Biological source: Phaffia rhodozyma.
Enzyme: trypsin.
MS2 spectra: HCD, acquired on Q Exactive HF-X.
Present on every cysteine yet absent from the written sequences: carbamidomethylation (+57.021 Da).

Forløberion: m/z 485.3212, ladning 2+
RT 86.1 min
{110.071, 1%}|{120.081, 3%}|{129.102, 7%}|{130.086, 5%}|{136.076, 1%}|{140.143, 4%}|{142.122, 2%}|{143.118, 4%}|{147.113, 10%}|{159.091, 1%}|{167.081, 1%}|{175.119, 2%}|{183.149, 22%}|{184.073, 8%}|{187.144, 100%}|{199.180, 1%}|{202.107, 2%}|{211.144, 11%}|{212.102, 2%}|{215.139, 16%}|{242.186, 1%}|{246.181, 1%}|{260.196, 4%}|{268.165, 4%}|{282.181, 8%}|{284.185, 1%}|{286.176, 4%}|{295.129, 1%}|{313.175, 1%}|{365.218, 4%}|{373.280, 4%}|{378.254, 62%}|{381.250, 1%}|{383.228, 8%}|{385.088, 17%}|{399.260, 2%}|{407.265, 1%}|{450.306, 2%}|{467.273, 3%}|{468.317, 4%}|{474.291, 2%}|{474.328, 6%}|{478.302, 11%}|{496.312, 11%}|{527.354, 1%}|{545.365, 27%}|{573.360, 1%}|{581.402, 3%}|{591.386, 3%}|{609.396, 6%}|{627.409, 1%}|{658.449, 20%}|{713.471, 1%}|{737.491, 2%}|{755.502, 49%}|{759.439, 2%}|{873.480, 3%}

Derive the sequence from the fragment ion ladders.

The neutral mass is 968.628 Da for the 2+ precursor at m/z 485.3212.

From a start of water plus a proton (19.018), the y ions read from the C-terminal end:
y1 147.113: +128.095 = K
y2 260.196: +113.083 = L/I
y3 373.280: +113.084 = L/I
y4 474.328: +101.048 = T
y5 545.365: +71.037 = A
y6 658.449: +113.084 = L/I
y7 755.502: +97.053 = P
From: last y ion; to: whole peptide (MH+); difference: 214.13 = a gap that fits L/I + T (order open)

b series (read from the N-terminus; start 1.007, a proton):
b2 215.139: +214.132 = a gap that fits L/I + T (order open)
b 496.312: +281.173 = residues left unassigned

Partial sequence: <214.132>PLATLLK. I and L are not distinguished.

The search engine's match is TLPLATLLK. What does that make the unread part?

Gap 214.132 -> TL (214.132)
The whole peptide comes to 968.627 Da, against 968.628 measured.

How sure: high
Fragment matches: 187.144 = a2+, 378.254 = y7++, 755.502 = y7+, 545.365 = y5+, 183.149 = int. LP-CO, 658.449 = y6+, 215.139 = b2+, 496.312 = b5+, 211.144 = int. LP, 478.302 = b5-H2O+, 147.113 = y1+, 383.228 = int. PLAT, 282.181 = int. PLA, 129.102 = y1-H2O+, 474.328 = y4+, 609.396 = int. PLATLL, 130.086 = y1-NH3+, 286.176 = int. LAT, 468.317 = a5+, 260.196 = y2+, 373.280 = y3+, 268.165 = int. LAT-H2O, 399.260 = int. LATL, 737.491 = y7-H2O+, 527.354 = y5-H2O+, 407.265 = b4-H2O+, 242.186 = y2-H2O+